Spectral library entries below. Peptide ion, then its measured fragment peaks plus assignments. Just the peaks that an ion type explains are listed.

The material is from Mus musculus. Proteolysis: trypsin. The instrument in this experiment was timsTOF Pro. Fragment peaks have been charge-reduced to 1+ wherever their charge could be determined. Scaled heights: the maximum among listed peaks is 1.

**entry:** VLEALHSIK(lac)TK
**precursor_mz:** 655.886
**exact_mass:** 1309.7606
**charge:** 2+
|Ion m/z|height|Annotation|
|---|---|---|
|413.236|0.01|b4|
|448.273|0.02|y3|
|485.283|0.01|y8^2|
|526.322|0.02|b5|
|561.359|0.02|y4|
|648.390|0.05|y5|
|663.379|0.02|b6|
|785.446|0.07|y6|
|898.534|0.04|y7|
|969.571|0.01|y8|
|1063.614|0.01|b9|
|1098.614|0.04|y9|
|1211.699|0.03|y10|
|1310.763|1.00|p|
END
Conf.: 90%

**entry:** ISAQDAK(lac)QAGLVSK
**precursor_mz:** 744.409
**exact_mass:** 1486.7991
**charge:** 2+
|Ion m/z|height|Annotation|
|---|---|---|
|234.146|0.01|y2|
|400.221|0.01|b4|
|503.319|0.03|y5|
|574.354|0.02|y6|
|586.283|0.01|b6|
|608.833|0.02|y11^2|
|702.414|0.02|y7|
|902.531|0.05|y8|
|973.565|0.02|y9|
|1088.598|0.05|y10|
|1254.663|0.02|b12|
|1270.654|0.10|y12-17|
|1287.699|0.03|y12|
|1374.736|0.02|y13|
|1487.800|1.00|p|
END
Conf.: 90%

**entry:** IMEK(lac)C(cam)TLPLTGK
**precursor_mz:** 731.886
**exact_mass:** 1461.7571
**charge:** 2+
|Ion m/z|height|Annotation|
|---|---|---|
|374.173|0.03|b3|
|497.310|0.01|y5-18|
|515.318|0.22|y5|
|574.288|0.04|b4|
|621.234|0.01|int. MEK(lac)C(cam)|
|729.443|0.04|y7|
|734.322|0.02|b5|
|817.361|0.02|b6-18|
|835.370|0.03|b6|
|889.483|0.09|y8|
|920.464|0.01|a7|
|930.446|0.04|b7-18|
|948.454|0.07|b7|
|1089.607|0.05|y9|
|1218.644|0.17|y10|
|1349.676|0.09|y11|
|1462.766|1.00|p|
END
Conf.: 90%